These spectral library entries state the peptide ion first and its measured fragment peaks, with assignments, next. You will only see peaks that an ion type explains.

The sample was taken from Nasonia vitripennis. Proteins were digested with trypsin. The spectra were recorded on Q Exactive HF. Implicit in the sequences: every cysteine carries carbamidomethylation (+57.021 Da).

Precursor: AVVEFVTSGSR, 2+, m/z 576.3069
  Peak: 102.055, Intensity: 73 <E immonium>
  Peak: 120.081, Intensity: 707 <F immonium>
  Peak: 143.118, Intensity: 684 <a2>
  Peak: 171.113, Intensity: 811 <b2>
  Peak: 171.148, Intensity: 27 <internal-VV-CO>
  Peak: 175.119, Intensity: 66 <y1>
  Peak: 199.144, Intensity: 22 <internal-VV>
  Peak: 201.123, Intensity: 190 <internal-VT>
  Peak: 229.118, Intensity: 385 <internal-VE>
  Peak: 270.181, Intensity: 277 <b3>
  Peak: 277.118, Intensity: 42 <internal-EF>
  Peak: 319.173, Intensity: 101 <y3>
  Peak: 328.186, Intensity: 24 <internal-VVE>
  Peak: 371.228, Intensity: 25 <a4>
  Peak: 376.187, Intensity: 136 <internal-VEF>
  Peak: 399.221, Intensity: 92 <b4>
  Peak: 406.205, Intensity: 173 <y4>
  Peak: 475.253, Intensity: 24 <internal-VVEF>
  Peak: 490.223, Intensity: 22 <y5-NH3>
  Peak: 507.252, Intensity: 523 <y5>
  Peak: 546.290, Intensity: 71 <b5>
  Peak: 606.320, Intensity: 529 <y6>
  Peak: 753.388, Intensity: 999 <y7>
  Peak: 864.416, Intensity: 61 <y8-H2O>
  Peak: 882.432, Intensity: 763 <y8>
  Peak: 981.498, Intensity: 450 <y9>
Conf.: 99%

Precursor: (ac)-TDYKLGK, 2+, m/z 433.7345
  Peak: 74.061, Intensity: 999 <T immonium>
  Peak: 84.081, Intensity: 340 <K-NH3 immonium>
  Peak: 86.097, Intensity: 432 <L/I immonium>
  Peak: 88.040, Intensity: 248 <D immonium>
  Peak: 116.071, Intensity: 573 <a1>
  Peak: 129.102, Intensity: 923 <y1-H2O>
  Peak: 130.086, Intensity: 180 <y1-NH3>
  Peak: 136.075, Intensity: 563 <Y immonium>
  Peak: 144.065, Intensity: 665 <b1>
  Peak: 147.112, Intensity: 296 <y1>
  Peak: 186.122, Intensity: 67 <y2-H2O>
  Peak: 187.108, Intensity: 24 <y2-NH3>
  Peak: 204.134, Intensity: 305 <y2>
  Peak: 241.081, Intensity: 308 <b2-H2O>
  Peak: 292.164, Intensity: 82 <internal-YK>
  Peak: 299.208, Intensity: 33 <y3-H2O>
  Peak: 304.692, Intensity: 235 <y5²⁺>
  Peak: 317.218, Intensity: 405 <y3>
  Peak: 362.205, Intensity: 348 <y6²⁺>
  Peak: 405.245, Intensity: 29 <internal-YKL>
  Peak: 407.192, Intensity: 70 <internal-DYK>
  Peak: 424.727, Intensity: 172 <p-H2O²⁺>
  Peak: 427.300, Intensity: 82 <y4-H2O>
  Peak: 445.313, Intensity: 259 <y4>
  Peak: 520.276, Intensity: 177 <internal-DYKL>
  Peak: 608.375, Intensity: 271 <y5>
  Peak: 663.328, Intensity: 24 <b5>
  Peak: 723.400, Intensity: 331 <y6>
Conf.: 95%
Could also be: (ac)-TDYKIGK (prob. 5%)

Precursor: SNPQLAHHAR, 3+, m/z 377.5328
  Peak: 84.045, Intensity: 161 <Q-NH3 immonium>
  Peak: 86.097, Intensity: 999 <L/I immonium>
  Peak: 110.072, Intensity: 393 <H immonium>
  Peak: 158.092, Intensity: 118 <y1-NH3>
  Peak: 175.119, Intensity: 954 <y1>
  Peak: 185.055, Intensity: 302 <b2-NH3>
  Peak: 192.113, Intensity: 123 <y3²⁺>
  Peak: 202.082, Intensity: 388 <b2>
  Peak: 246.156, Intensity: 188 <y2>
  Peak: 352.703, Intensity: 183 <y6²⁺>
  Peak: 383.215, Intensity: 413 <y3>
  Peak: 408.219, Intensity: 175 <y7-NH3²⁺>
  Peak: 465.255, Intensity: 673 <y8²⁺>
  Peak: 520.277, Intensity: 157 <y4>
  Peak: 591.313, Intensity: 343 <y5>
  Peak: 704.397, Intensity: 479 <y6>
  Peak: 832.445, Intensity: 129 <y7>
Conf.: 99%

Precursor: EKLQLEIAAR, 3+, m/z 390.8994
  Peak: 84.045, Intensity: 278 <E-H2O immonium>
  Peak: 84.081, Intensity: 105 <K-NH3 immonium>
  Peak: 86.097, Intensity: 999 <L/I immonium>
  Peak: 101.071, Intensity: 62 <Q immonium>
  Peak: 102.055, Intensity: 389 <a1>
  Peak: 157.133, Intensity: 30 <internal-IA-CO>
  Peak: 158.093, Intensity: 79 <y1-NH3>
  Peak: 175.119, Intensity: 355 <y1>
  Peak: 185.127, Intensity: 32 <internal-IA>
  Peak: 215.138, Intensity: 47 <internal-LE-CO>
  Peak: 225.123, Intensity: 41 <internal-LE-H2O>
  Peak: 229.129, Intensity: 94 <y2-NH3>
  Peak: 240.134, Intensity: 104 <b2-H2O>
  Peak: 241.140, Intensity: 45 <b4-H2O²⁺>
  Peak: 242.149, Intensity: 99 <internal-LQ>
  Peak: 243.131, Intensity: 56 <internal-LE>
  Peak: 246.156, Intensity: 187 <y2>
  Peak: 258.145, Intensity: 32 <b2>
  Peak: 300.165, Intensity: 61 <y3-NH3>
  Peak: 317.193, Intensity: 726 <y3>
  Peak: 353.218, Intensity: 142 <b3-H2O>
  Peak: 355.234, Intensity: 30 <internal-LQL>
  Peak: 370.244, Intensity: 64 <internal-KLQ>
  Peak: 371.230, Intensity: 51 <b3>
  Peak: 430.277, Intensity: 787 <y4>
  Peak: 481.276, Intensity: 200 <b4-H2O>
  Peak: 499.285, Intensity: 46 <b4>
  Peak: 541.309, Intensity: 226 <y5-H2O>
  Peak: 559.320, Intensity: 316 <y5>
  Peak: 594.361, Intensity: 111 <b5-H2O>
  Peak: 595.351, Intensity: 52 <b5-NH3>
  Peak: 612.369, Intensity: 18 <b5>
  Peak: 672.400, Intensity: 53 <y6>
  Peak: 723.399, Intensity: 44 <b6-H2O>
Conf.: 99%

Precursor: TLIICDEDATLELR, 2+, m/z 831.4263
  Peak: 133.043, Intensity: 31 <C(cam) immonium>
  Peak: 175.119, Intensity: 115 <y1>
  Peak: 187.144, Intensity: 568 <a2>
  Peak: 199.180, Intensity: 168 <internal-LI-CO>
  Peak: 215.139, Intensity: 999 <b2>
  Peak: 227.175, Intensity: 86 <internal-LI>
  Peak: 246.127, Intensity: 12 <internal-IC-CO>
  Peak: 274.122, Intensity: 57 <internal-IC>
  Peak: 276.065, Intensity: 54 <internal-CD>
  Peak: 288.202, Intensity: 165 <y2>
  Peak: 310.212, Intensity: 29 <b3-H2O>
  Peak: 328.223, Intensity: 512 <b3>
  Peak: 387.205, Intensity: 15 <internal-IIC>
  Peak: 389.149, Intensity: 40 <internal-ICD>
  Peak: 405.105, Intensity: 29 <internal-CDE>
  Peak: 413.310, Intensity: 15 <a4>
  Peak: 417.244, Intensity: 88 <y3>
  Peak: 441.306, Intensity: 50 <b4>
  Peak: 520.131, Intensity: 25 <internal-CDED>
  Peak: 530.329, Intensity: 53 <y4>
  Peak: 602.268, Intensity: 10 <y10-H2O²⁺>
  Peak: 611.277, Intensity: 49 <y10²⁺>
  Peak: 631.377, Intensity: 93 <y5>
  Peak: 667.816, Intensity: 27 <y11²⁺>
  Peak: 702.414, Intensity: 186 <y6>
  Peak: 817.444, Intensity: 162 <y7>
  Peak: 822.411, Intensity: 25 <p-H2O²⁺>
  Peak: 928.467, Intensity: 31 <y8-H2O>
  Peak: 946.482, Intensity: 209 <y8>
  Peak: 1061.509, Intensity: 391 <y9>
  Peak: 1203.521, Intensity: 45 <y10-H2O>
  Peak: 1204.518, Intensity: 67 <y10-NH3>
  Peak: 1221.541, Intensity: 906 <y10>
  Peak: 1317.606, Intensity: 12 <y11-NH3>
  Peak: 1334.626, Intensity: 657 <y11>
  Peak: 1447.707, Intensity: 176 <y12>
Conf.: 99%

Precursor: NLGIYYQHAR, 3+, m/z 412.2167
  Peak: 86.097, Intensity: 999 <L/I immonium>
  Peak: 87.056, Intensity: 53 <a1>
  Peak: 110.071, Intensity: 121 <H immonium>
  Peak: 136.075, Intensity: 958 <Y immonium>
  Peak: 175.119, Intensity: 183 <y1>
  Peak: 200.139, Intensity: 475 <a2>
  Peak: 228.135, Intensity: 84 <b2>
  Peak: 246.156, Intensity: 83 <y2>
  Peak: 337.672, Intensity: 78 <y5²⁺>
  Peak: 383.217, Intensity: 252 <y3>
  Peak: 419.203, Intensity: 238 <y6²⁺>
  Peak: 504.252, Intensity: 77 <y8²⁺>
  Peak: 511.273, Intensity: 210 <y4>
  Peak: 674.335, Intensity: 250 <y5>
  Peak: 837.400, Intensity: 247 <y6>
Conf.: 99%